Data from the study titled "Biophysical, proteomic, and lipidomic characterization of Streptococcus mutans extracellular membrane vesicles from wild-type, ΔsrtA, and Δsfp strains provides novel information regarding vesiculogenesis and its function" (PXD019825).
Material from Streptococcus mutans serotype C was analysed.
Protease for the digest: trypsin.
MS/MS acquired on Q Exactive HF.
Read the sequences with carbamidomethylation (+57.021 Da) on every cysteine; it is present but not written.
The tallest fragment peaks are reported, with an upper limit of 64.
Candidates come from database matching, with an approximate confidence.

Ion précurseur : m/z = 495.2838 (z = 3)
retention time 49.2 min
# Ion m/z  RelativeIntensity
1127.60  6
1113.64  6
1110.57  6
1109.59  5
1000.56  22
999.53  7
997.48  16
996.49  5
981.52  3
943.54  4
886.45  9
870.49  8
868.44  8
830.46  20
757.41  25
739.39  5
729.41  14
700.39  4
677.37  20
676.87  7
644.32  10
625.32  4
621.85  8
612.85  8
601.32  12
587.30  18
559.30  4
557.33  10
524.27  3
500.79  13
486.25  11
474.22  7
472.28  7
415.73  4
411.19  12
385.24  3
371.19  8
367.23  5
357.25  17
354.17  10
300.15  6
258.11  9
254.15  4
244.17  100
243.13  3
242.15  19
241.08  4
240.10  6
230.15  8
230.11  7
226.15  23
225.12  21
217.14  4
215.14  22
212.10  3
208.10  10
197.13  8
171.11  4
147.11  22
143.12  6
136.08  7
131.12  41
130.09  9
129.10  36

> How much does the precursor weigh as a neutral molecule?
1482.830 Da, obtained as 3 × (m/z − 1.00728).

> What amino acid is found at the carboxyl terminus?
K, lysine.

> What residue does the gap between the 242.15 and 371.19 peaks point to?
The two peaks differ by 129.04; this matches glutamate (E), residue mass 129.04.

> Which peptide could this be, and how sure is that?
1. LQELGLTKEDIPK, probability 99%

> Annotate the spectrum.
[(147.11, "y1"), (244.17, "y2"), (357.25, "y3"), (472.28, "y4"), (601.32, "y5"), (729.41, "y6"), (830.46, "y7"), (415.73, "y7(2+)"), (943.54, "y8"), (1000.56, "y9"), (500.79, "y9(2+)"), (1113.64, "y10"), (557.33, "y10(2+)"), (621.85, "y11(2+)"), (242.15, "b2"), (371.19, "b3"), (1127.60, "b10"), (129.10, "y1-H2O"), (130.09, "y1-NH3"), (226.15, "y2-H2O"), (612.85, "y11-H2O(2+)"), (676.87, "y12-H2O(2+)"), (677.37, "y12-NH3(2+)"), (225.12, "b2-NH3"), (354.17, "b3-NH3"), (524.27, "b5-NH3"), (1109.59, "b10-H2O"), (1110.57, "b10-NH3"), (143.12, "internal-LG-CO"), (171.11, "internal-LG"), (197.13, "internal-LT-H2O"), (215.14, "internal-LT"), (230.11, "internal-QE-CO"), (230.15, "internal-TK"), (240.10, "internal-QE-H2O"), (243.13, "internal-EL"), (258.11, "internal-QE"), (300.15, "internal-ELG"), (385.24, "internal-LGLT"), (474.22, "internal-TKED"), (486.25, "internal-KEDI")]